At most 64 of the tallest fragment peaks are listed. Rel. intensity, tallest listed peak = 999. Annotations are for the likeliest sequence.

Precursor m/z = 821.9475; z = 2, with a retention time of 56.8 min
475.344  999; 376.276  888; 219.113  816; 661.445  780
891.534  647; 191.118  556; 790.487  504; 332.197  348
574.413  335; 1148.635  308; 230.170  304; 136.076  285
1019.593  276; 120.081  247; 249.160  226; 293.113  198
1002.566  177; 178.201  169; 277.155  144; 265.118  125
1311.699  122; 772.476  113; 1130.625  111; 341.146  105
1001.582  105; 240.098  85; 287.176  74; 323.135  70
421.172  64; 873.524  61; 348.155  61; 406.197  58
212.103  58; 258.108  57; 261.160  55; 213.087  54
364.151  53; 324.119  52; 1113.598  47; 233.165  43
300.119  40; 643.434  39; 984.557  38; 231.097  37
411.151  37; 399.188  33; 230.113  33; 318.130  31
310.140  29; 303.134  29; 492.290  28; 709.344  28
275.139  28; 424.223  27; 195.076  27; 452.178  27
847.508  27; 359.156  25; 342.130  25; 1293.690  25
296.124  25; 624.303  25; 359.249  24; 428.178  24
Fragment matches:
m/z 120.08: imm F
m/z 136.08: imm Y
m/z 191.12: a_2+
m/z 212.10: internal-QT-H2O
m/z 213.09: internal-TE-H2O
m/z 219.11: b_2+
m/z 230.11: internal-QT
m/z 230.17: intact tag
m/z 231.10: internal-TE
m/z 233.17: internal-FL-CO
m/z 240.10: internal-EQ-H2O
m/z 249.16: internal-LY-CO
m/z 258.11: internal-EQ
m/z 261.16: internal-FL
m/z 265.12: internal-YE-CO
m/z 277.16: internal-LY
m/z 293.11: internal-YE
m/z 300.12: internal-TES-H2O
m/z 318.13: internal-TES
m/z 332.20: b_3+
m/z 341.15: internal-EQT-H2O
m/z 359.16: internal-EQT
m/z 359.25: y_1-NH3+
m/z 376.28: y_1+
m/z 406.20: internal-LYE
m/z 421.17: internal-YEQ
m/z 424.22: internal-FLY
m/z 475.34: y_2+
m/z 574.41: y_3+
m/z 624.30: b_5+
m/z 643.43: y_4-H2O+
m/z 661.45: y_4+
m/z 772.48: y_5-H2O+
m/z 790.49: y_5+
m/z 873.52: y_6-H2O+
m/z 891.53: y_6+
m/z 1001.58: y_7-H2O+
m/z 1002.57: y_7-NH3+
m/z 1019.59: y_7+
m/z 1130.63: y_8-H2O+
m/z 1148.64: y_8+
m/z 1293.69: y_9-H2O+
m/z 1311.70: y_9+
Potential peptides: {"AFLYEQTESVVK(+229.16)": "99%"}
Theoretical neutral mass: 1641.8817 Da | Error: -0.7 ppm | Matched intensity: 91% | Bond coverage: 10 of 11 | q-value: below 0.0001 | Protein match: Ras GTPase-activating-like protein IQGAP2 (Iqgap2, Q3UQ44) | Neutral mass: 1641.880 Da

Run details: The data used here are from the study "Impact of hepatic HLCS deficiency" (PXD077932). Source organism: Mus musculus. Experimental condition: run type: fraction series; material: liver; genotype: Hlcs floxed; time: 24 h fasted; tmt mix: eGFP-injected control and iCre-injected Hlcs liver knockout; fraction: 17. enzyme=trypsin. The mass spectrometer used was Orbitrap Fusion Lumos, with HCD as the fragmentation method.